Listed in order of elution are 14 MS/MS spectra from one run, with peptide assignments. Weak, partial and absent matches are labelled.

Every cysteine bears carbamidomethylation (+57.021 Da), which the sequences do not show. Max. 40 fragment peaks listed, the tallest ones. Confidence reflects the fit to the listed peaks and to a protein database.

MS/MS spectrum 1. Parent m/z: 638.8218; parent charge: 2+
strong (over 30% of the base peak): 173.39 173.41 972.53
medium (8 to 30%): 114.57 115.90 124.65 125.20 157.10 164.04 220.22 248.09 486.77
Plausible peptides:
* IKHVM[+15.9949]SFIGND	60%
* something unlisted	40%
Fragment ions: [(248.09, "y2"), (486.77, "b8++"), (972.53, "b8")]

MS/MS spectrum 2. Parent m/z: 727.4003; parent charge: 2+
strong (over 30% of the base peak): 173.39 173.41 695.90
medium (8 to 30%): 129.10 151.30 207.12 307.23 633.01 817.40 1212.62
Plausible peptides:
* KLTSSM[+15.9949]ATSLTGLK	60%
* something unlisted	40%
Fragment ions: [(129.10, "y1-H2O"), (1212.62, "y12")]

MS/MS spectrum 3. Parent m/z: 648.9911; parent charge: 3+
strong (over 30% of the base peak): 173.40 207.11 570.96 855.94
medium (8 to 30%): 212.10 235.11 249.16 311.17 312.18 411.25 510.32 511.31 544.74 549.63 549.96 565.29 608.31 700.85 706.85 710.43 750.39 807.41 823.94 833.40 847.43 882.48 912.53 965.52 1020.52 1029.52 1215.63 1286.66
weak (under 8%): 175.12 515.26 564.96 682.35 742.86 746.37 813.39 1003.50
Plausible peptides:
* AYPNVNASVM[+15.9949]GDSLVVHR	99%
Monoisotopic mass: 1943.9523 Da
Cleavages seen: 13 of 17
Source protein: Dihydrolipoamide acetyltransferase component of pyruvate dehydrogenase complex (sucB, A0A0D8FY22)
Order not fixed by the main ion series: A1-Y2, S8-V9, G11-D12, S13-L14
Fragment ions: [(175.12, "y1"), (207.11, "a2"), (212.10, "internal PN"), (235.11, "b2"), (311.17, "internal PNV"), (312.18, "y2"), (411.25, "y3"), (510.32, "y4"), (515.26, "y9++"), (570.96, "y16+++"), (608.31, "y11++"), (700.85, "y13++"), (710.43, "y6"), (750.39, "y14++"), (807.41, "y15++"), (823.94, "y16-CH4SO++"), (847.43, "y16-NH3++"), (855.94, "y16++"), (882.48, "y8"), (965.52, "y9-CH4SO"), (1029.52, "y9"), (1215.63, "y11"), (1286.66, "y12")]

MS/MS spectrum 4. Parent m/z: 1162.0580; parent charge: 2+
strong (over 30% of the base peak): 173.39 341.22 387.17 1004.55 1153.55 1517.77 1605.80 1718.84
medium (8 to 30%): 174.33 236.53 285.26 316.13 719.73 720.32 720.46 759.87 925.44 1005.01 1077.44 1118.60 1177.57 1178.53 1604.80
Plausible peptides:
* WEAAFNSPNSTNPSQLTHPPK	90%
Monoisotopic mass: 2322.1029 Da
Cleavages seen: 8 of 20
Source protein: Uncharacterized protein (FEAC_25860, A0A0D8FRA9)
Order not fixed by the main ion series: W1-E2, A4-F5, P8-T11, P13-H18, P19-K21
Fragment ions: [(316.13, "b2"), (341.22, "y3"), (387.17, "b3"), (1004.55, "y9"), (1118.60, "y10"), (1153.55, "parent-NH3++"), (1517.77, "y14"), (1604.80, "y15"), (1605.80, "y15 M+1"), (1718.84, "y16")]

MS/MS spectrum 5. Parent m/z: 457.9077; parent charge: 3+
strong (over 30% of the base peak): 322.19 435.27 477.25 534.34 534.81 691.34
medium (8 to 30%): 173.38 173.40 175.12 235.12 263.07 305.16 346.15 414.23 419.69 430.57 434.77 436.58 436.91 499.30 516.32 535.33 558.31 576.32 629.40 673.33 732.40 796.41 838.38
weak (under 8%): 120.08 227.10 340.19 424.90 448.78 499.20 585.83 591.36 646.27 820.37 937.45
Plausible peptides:
* HPELVDM[+15.9949]VIFR	99%
Monoisotopic mass: 1370.7017 Da
Cleavages seen: 8 of 10
Source protein: Isocitrate dehydrogenase [NADP] (icd2, A0A0D8FUQ2)
Order not fixed by the main ion series: H1-P2, E3-L4
Fragment ions: [(120.08, "Imm-F"), (175.12, "y1"), (227.10, "internal PE"), (235.12, "b2"), (263.07, "internal DM[+15.9949]"), (305.16, "y2-NH3"), (322.19, "y2"), (340.19, "internal PEL"), (346.15, "b3-H2O"), (419.69, "b7++"), (435.27, "y3"), (436.58, "parent-CH4SO+++"), (436.91, "parent-CH4SO+++ M+1"), (477.25, "b4"), (534.34, "y4"), (558.31, "b5-H2O"), (576.32, "b5"), (673.33, "b6-H2O"), (691.34, "b6"), (732.40, "y6-CH4SO"), (796.41, "y6"), (820.37, "b7-H2O"), (838.38, "b7"), (937.45, "b8")]

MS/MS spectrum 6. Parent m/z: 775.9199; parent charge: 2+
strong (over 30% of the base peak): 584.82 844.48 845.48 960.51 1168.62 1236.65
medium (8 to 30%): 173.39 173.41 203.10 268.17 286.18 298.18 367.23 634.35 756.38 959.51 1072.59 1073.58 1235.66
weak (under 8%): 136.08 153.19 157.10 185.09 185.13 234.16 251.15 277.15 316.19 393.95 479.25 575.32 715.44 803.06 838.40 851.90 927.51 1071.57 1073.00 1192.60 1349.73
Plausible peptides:
* TTIYLDPDVLTATK	90%
Monoisotopic mass: 1549.8239 Da
Cleavages seen: 5 of 13
Source protein: Ribbon-helix-helix protein CopG domain-containing protein (FEAC_25430, A0A0D8FRE8)
Order not fixed by the main ion series: P7-K14
Fragment ions: [(136.08, "Imm-Y"), (185.09, "b2-H2O"), (203.10, "b2"), (268.17, "internal LTA-H2O"), (286.18, "internal LTA"), (298.18, "b3-H2O"), (316.19, "b3"), (479.25, "b4"), (844.48, "y8"), (845.48, "y8 M+1"), (959.51, "y9"), (1072.59, "y10"), (1235.66, "y11")]

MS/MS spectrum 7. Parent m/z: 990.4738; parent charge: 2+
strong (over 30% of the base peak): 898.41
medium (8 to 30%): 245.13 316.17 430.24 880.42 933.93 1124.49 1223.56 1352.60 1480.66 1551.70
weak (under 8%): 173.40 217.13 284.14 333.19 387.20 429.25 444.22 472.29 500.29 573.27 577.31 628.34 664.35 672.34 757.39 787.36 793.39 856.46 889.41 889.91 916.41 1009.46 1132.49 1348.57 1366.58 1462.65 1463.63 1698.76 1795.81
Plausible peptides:
* IAPFAQEVDESESFPWK	99%
Monoisotopic mass: 1978.9313 Da
Cleavages seen: 15 of 16
Source protein: Acyl-CoA dehydrogenase (acdA3, A0A0D8FWK1)
Order not fixed by the main ion series: W16-K17
Fragment ions: [(217.13, "internal PF-CO"), (245.13, "internal PF"), (284.14, "internal PW"), (316.17, "y2-NH3"), (333.19, "y2"), (387.20, "internal APFA"), (429.25, "b4"), (430.24, "y3"), (444.22, "internal PFAQ"), (472.29, "a5"), (500.29, "b5"), (573.27, "internal PFAQE"), (577.31, "y4"), (628.34, "b6"), (664.35, "y5"), (672.34, "internal PFAQEV"), (757.39, "b7"), (793.39, "y6"), (856.46, "b8"), (880.42, "y7"), (889.41, "y15-H2O++"), (889.91, "y15-NH3++"), (898.41, "y15++"), (933.93, "y16++"), (1009.46, "y8"), (1124.49, "y9"), (1223.56, "y10"), (1352.60, "y11"), (1462.65, "y12-H2O"), (1463.63, "y12-NH3"), (1480.66, "y12"), (1551.70, "y13"), (1698.76, "y14"), (1795.81, "y15")]

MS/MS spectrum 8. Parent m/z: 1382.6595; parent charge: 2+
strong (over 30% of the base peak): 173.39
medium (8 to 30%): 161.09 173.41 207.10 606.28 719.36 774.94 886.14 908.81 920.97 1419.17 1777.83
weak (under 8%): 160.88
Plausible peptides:
* AANFLDLGGGAGADAM[+15.9949]ANALEVINTDEK	60%
* something unlisted	40%
Fragment ions: [(606.28, "y5"), (719.36, "y6"), (1777.83, "y17")]

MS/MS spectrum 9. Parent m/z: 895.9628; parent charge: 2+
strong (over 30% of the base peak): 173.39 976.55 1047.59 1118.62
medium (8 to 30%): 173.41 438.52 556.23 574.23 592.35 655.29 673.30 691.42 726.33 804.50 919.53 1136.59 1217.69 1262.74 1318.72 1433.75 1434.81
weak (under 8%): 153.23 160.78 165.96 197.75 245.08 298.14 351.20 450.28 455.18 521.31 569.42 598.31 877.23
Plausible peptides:
* EDIDTVAAGDIVAAVGFK	99%
Monoisotopic mass: 1789.9098 Da
Cleavages seen: 14 of 17
Source protein: Elongation factor G (fusA2, A0A0D8FXL9)
Order not fixed by the main ion series: E1-D2, G16-K18
Fragment ions: [(245.08, "b2"), (351.20, "y3"), (450.28, "y4"), (455.18, "b4-H2O"), (521.31, "y5"), (556.23, "b5-H2O"), (574.23, "b5"), (592.35, "y6"), (655.29, "b6-H2O"), (673.30, "b6"), (691.42, "y7"), (726.33, "b7-H2O"), (804.50, "y8"), (919.53, "y9"), (976.55, "y10"), (1047.59, "y11"), (1118.62, "y12"), (1217.69, "y13"), (1318.72, "y14"), (1433.75, "y15")]

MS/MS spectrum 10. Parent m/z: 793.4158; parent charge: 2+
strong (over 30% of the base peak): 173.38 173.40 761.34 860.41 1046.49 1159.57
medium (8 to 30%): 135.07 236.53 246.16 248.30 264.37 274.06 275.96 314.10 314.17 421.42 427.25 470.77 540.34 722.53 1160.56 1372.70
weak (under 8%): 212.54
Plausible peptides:
* ELALLWVADDVDAR	90%
Monoisotopic mass: 1584.8148 Da
Cleavages seen: 6 of 13
Source protein: histidine kinase (kdpD1, A0A0D8FTC6)
Order not fixed by the main ion series: E1-A3, A8-D12, A13-R14
Fragment ions: [(246.16, "y2"), (314.17, "b3"), (427.25, "b4"), (540.34, "b5"), (761.34, "y7"), (860.41, "y8"), (1046.49, "y9"), (1159.57, "y10")]

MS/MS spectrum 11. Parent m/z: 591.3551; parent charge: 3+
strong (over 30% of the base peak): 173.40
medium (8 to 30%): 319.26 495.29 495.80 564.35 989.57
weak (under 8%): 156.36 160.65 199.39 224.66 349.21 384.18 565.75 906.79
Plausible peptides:
* IMLALGAIPAASVIYLR	60%
* something unlisted	40%
Fragment ions: [(495.29, "y9++"), (564.35, "y4"), (989.57, "y9")]

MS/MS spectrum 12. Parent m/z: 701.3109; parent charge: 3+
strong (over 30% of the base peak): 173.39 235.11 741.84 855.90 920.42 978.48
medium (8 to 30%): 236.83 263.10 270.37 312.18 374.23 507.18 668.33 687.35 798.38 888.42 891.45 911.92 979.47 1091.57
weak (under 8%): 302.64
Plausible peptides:
* DFEDIM[+15.9949]DEISGFFEVHR	99%
Monoisotopic mass: 2100.9099 Da
Cleavages seen: 10 of 16
Source protein: Phospho-2-dehydro-3-deoxyheptonate aldolase (aroH1, A0A0D8FY20)
Order not fixed by the main ion series: D1-F2, D7-E8, G11-F12, F13-V15, H16-R17
Fragment ions: [(235.11, "a2"), (263.10, "b2"), (312.18, "y2"), (507.18, "b4"), (668.33, "y11++"), (687.35, "y5"), (741.84, "y12++"), (798.38, "y13++"), (855.90, "y14++"), (888.42, "y15-CH4SO++"), (891.45, "y7"), (920.42, "y15++"), (978.48, "y8"), (1091.57, "y9")]

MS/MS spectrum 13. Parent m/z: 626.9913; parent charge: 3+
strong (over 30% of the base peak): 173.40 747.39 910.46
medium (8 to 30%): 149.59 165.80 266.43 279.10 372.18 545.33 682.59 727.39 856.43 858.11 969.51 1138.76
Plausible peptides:
* LLEELEEIYSDLDGLK	90%
Monoisotopic mass: 1877.9510 Da
Cleavages seen: 5 of 15
Source protein: HTH-type transcriptional regulator GltC (gltC1, A0A0D8FUU1)
Order not fixed by the main ion series: L1-E6, S10-D11, L12-K16
Fragment ions: [(372.18, "internal LEE"), (545.33, "y5"), (727.39, "b6"), (747.39, "y7"), (856.43, "b7"), (910.46, "y8"), (969.51, "b8")]

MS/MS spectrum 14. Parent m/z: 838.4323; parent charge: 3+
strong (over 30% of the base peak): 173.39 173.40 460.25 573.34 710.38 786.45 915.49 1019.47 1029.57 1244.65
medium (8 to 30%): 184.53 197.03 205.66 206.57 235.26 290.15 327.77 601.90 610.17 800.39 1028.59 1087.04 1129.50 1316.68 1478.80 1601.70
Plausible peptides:
* IDLPAAEPDLYASEIENVLGIDR	90%
Monoisotopic mass: 2512.2697 Da
Cleavages seen: 8 of 22
Source protein: Elongation factor 4 (lepA, A0A0D8FUR6)
Order not fixed by the main ion series: I1-E7, P8-A12, S13-E14, N17-V18, G20-I21, D22-R23
Fragment ions: [(290.15, "y2"), (460.25, "y4"), (573.34, "y5"), (710.38, "b7"), (786.45, "y7"), (915.49, "y8"), (1028.59, "y9"), (1244.65, "y11")]

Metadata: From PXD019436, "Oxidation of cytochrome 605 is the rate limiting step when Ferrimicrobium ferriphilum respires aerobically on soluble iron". The sample was obtained from Ferrimicrobium acidiphilum DSM 19497. Proteins were cut into peptides with trypsin. Fragmentation: HCD; instrument: Orbitrap Fusion.